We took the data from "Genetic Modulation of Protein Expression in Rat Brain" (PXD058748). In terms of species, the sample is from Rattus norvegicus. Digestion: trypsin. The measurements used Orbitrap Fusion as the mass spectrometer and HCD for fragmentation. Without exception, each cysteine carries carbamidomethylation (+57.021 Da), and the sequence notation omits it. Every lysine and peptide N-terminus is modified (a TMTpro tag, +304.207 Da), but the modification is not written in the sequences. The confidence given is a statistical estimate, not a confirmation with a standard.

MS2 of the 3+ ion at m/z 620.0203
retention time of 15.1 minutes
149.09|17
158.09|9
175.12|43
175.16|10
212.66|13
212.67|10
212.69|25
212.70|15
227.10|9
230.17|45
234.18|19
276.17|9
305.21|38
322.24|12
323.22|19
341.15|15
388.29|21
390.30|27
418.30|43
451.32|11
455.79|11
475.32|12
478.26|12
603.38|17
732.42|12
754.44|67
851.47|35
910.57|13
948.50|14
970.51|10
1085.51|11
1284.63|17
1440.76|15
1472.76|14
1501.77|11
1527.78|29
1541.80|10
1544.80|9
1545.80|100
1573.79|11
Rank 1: IGQETDKTTTR [99%]
Molecular formula: C66[13C]14H138N18[15N]4O27
Calculated mass: 1857.0453 Da
Mass error: -3.3 ppm
Explained intensity: 33%
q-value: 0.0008
From protein: Nck-associated protein 1 (Nckap1, P55161)
Residues: 1069-1079
Observed mass: 1857.039 Da
Order not fixed by the main ion series: T5-D6
Ion assignments:
* 175.12 = y1
* 276.17 = y2
* 478.26 = y4
* 910.57 = y5
* 455.79 = y5 2+
* 1440.76 = y10
* 418.30 = b1
* 475.32 = b2
* 603.38 = b3
* 732.42 = b4
* 948.50 = b6
* 158.09 = y1-NH3
* 390.30 = a1
* 305.21 = cleaved tag